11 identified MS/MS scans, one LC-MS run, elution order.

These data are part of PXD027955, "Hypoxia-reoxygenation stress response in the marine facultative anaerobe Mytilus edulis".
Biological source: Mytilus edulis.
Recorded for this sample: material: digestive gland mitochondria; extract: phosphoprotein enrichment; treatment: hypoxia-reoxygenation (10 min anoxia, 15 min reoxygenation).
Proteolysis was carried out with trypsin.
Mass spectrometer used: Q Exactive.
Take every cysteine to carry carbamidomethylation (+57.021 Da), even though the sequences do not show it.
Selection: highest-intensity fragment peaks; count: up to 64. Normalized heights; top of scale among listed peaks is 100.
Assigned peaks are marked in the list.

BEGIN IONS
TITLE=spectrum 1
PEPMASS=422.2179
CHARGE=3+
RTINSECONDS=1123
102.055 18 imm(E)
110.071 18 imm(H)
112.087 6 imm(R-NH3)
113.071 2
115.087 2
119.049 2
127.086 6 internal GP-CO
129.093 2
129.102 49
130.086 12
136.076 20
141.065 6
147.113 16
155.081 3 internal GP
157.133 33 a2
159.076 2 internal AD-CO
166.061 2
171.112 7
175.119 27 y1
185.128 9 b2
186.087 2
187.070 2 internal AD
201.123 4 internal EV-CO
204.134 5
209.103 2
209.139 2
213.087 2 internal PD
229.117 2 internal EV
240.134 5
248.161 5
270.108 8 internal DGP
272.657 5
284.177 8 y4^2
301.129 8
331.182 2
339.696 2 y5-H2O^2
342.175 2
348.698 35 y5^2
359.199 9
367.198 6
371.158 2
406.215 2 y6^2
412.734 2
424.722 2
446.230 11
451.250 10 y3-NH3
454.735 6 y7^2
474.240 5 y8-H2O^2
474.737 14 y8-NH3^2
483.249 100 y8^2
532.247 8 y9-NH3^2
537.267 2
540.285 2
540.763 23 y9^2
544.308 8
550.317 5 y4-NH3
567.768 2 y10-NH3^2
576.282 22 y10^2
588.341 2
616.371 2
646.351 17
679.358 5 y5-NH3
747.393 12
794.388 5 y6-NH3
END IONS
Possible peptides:
1) IADGPDEVHRR (prob. 99%)

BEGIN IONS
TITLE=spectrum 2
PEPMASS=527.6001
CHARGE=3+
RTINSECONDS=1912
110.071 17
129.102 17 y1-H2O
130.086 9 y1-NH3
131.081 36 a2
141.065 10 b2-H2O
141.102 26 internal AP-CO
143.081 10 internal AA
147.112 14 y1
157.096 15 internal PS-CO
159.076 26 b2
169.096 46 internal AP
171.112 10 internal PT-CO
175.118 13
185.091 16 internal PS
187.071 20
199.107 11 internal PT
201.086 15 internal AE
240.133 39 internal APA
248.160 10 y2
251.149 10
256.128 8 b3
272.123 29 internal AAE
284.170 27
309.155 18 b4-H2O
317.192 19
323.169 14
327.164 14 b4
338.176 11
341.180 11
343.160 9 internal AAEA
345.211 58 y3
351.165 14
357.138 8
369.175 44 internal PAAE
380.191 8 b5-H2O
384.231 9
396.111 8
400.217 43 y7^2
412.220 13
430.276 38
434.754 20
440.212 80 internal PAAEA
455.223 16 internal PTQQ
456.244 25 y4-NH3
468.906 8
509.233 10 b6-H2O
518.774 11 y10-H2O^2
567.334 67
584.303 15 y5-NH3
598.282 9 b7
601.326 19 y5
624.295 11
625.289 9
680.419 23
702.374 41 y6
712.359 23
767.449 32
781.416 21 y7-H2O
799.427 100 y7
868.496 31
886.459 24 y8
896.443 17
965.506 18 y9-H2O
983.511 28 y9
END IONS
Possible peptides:
1) SAPAAEAPSPTQQPTK (prob. 99%)

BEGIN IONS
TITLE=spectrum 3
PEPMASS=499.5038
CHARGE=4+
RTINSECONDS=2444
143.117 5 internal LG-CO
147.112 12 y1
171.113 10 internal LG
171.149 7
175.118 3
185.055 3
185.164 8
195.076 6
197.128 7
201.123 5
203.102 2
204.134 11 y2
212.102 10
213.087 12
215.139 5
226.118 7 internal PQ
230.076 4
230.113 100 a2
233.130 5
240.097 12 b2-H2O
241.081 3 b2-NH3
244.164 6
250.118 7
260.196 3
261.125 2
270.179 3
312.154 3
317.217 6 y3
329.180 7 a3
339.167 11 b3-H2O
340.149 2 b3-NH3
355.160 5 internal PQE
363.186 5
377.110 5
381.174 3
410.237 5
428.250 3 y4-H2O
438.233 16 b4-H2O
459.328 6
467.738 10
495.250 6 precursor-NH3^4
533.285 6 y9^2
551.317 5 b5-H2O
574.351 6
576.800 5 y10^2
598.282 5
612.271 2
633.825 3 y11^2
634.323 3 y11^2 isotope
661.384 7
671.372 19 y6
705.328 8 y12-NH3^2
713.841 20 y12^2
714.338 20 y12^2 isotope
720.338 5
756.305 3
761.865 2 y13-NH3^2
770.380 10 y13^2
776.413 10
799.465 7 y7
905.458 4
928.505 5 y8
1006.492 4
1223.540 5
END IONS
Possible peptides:
1) QEVVICNSHEKPQELGK (prob. 99%)

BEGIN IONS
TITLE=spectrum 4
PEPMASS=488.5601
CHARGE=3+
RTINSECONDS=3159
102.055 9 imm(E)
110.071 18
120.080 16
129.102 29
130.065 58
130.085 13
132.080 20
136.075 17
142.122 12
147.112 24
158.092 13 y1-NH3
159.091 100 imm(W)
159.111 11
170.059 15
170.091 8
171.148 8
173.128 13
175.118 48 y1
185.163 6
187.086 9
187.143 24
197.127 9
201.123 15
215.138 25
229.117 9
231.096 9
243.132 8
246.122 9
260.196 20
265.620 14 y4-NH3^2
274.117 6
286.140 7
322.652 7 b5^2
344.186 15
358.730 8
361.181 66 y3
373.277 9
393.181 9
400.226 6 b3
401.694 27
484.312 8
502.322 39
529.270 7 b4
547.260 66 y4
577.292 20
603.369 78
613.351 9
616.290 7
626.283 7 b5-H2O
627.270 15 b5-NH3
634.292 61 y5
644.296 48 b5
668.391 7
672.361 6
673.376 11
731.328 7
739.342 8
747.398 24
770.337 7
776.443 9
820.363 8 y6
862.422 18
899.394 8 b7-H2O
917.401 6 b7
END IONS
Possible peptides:
1) KRDEDWSWGER (prob. 99%)

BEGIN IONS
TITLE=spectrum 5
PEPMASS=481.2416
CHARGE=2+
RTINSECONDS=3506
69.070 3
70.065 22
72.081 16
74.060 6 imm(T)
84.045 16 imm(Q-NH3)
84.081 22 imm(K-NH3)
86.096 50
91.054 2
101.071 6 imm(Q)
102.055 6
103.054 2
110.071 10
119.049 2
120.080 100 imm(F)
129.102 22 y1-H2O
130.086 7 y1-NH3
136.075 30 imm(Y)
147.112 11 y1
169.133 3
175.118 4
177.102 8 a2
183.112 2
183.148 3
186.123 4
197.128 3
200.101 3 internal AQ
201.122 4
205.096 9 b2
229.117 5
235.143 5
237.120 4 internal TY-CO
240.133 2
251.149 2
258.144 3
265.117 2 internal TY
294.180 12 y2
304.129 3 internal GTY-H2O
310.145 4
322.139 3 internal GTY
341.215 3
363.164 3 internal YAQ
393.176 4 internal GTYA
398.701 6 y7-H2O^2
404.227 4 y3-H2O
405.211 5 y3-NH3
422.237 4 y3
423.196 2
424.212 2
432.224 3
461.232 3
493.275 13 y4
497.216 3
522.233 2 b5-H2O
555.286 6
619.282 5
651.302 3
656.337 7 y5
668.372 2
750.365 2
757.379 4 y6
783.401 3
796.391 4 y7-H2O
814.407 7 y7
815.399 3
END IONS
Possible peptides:
1) FGTYAQFK (prob. 99%)

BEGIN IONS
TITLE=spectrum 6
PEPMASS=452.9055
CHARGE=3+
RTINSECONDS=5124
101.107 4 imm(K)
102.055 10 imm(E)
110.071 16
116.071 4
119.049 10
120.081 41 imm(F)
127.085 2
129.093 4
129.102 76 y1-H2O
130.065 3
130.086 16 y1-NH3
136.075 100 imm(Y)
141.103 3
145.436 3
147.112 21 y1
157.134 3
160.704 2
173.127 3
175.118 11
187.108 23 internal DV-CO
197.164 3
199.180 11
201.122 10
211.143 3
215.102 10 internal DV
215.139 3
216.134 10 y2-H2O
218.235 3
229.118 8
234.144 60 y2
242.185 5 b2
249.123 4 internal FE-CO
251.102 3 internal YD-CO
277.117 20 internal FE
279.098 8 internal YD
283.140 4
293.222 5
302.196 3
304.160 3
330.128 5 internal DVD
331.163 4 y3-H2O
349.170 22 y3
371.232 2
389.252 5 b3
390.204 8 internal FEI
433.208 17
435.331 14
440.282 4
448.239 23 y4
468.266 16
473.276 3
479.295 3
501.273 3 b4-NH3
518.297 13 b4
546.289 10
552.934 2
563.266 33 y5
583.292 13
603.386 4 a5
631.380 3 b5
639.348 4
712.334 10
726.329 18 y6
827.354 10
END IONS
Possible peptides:
1) LKFEIYDVDSK (prob. 99%)

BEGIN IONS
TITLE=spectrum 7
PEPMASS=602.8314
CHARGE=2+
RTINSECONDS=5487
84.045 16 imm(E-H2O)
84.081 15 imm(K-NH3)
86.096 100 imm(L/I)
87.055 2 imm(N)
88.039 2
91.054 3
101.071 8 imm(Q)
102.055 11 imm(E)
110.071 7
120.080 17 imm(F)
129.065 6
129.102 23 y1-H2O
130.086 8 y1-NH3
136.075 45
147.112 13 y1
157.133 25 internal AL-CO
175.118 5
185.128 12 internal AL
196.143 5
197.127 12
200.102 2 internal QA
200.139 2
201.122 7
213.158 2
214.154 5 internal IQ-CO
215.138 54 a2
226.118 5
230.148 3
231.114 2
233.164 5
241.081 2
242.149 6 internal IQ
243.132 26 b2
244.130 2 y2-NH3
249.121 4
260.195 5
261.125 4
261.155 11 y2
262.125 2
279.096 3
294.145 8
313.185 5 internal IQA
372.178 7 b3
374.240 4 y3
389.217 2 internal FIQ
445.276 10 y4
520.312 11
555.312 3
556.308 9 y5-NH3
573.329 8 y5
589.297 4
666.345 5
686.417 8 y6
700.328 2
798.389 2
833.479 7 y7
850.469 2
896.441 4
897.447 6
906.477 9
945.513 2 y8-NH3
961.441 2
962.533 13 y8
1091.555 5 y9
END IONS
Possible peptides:
1) LEEFIQALNK (prob. 99%)

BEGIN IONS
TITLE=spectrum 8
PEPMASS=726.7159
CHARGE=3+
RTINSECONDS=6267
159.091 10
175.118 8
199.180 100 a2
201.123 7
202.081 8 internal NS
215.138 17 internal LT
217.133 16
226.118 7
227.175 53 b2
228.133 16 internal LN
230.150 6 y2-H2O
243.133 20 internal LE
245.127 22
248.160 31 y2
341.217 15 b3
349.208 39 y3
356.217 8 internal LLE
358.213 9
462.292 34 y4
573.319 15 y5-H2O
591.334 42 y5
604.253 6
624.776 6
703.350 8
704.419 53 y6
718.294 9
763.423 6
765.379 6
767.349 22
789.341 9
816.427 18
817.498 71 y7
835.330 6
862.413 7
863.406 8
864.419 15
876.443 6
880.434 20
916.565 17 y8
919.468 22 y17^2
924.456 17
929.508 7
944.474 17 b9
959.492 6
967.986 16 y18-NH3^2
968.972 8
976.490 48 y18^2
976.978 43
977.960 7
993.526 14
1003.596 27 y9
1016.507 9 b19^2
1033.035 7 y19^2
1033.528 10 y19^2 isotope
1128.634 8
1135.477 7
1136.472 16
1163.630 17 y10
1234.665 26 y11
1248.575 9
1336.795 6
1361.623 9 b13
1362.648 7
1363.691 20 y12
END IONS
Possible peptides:
1) ILNSGSDKEACSVLLELTTK (prob. 99%)

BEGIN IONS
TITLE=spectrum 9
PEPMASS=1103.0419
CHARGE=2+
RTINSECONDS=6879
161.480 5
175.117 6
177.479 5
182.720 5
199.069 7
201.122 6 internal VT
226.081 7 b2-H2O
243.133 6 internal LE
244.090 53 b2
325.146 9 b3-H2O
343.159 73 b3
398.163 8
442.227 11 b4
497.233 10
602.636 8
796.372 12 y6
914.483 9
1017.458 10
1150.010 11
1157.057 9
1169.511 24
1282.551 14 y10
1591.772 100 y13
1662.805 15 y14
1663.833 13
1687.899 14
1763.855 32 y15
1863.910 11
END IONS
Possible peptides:
1) NEVVTAPVLEVEEEEDLYK (prob. 90%)

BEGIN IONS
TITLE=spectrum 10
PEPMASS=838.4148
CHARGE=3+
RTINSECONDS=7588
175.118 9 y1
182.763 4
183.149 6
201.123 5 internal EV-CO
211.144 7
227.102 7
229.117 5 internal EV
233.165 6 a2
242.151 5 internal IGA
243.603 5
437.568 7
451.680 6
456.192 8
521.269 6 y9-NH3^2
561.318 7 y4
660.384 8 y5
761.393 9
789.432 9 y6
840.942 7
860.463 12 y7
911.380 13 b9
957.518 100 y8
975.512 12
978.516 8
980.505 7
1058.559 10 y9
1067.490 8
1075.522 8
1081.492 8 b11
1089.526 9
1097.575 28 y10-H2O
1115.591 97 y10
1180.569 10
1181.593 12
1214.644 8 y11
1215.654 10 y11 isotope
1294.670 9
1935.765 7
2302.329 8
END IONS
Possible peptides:
1) LFM(+15.99)GCTAGGIGAFVGTPAEVCLIR (prob. 90%)

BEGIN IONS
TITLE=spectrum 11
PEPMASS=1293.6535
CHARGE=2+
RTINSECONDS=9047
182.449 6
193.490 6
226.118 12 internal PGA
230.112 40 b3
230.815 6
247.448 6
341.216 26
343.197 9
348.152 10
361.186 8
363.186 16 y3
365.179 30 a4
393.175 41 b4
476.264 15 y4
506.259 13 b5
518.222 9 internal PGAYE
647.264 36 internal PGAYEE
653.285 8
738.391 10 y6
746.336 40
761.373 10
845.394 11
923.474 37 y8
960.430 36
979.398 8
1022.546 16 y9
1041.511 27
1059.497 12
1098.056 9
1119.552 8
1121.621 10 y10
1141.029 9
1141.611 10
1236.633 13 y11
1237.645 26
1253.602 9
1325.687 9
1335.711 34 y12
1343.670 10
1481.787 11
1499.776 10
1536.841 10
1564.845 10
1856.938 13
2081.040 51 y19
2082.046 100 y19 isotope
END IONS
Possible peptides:
1) TGAYLPGAYEEVVDVVNAYVLTDK (prob. 90%)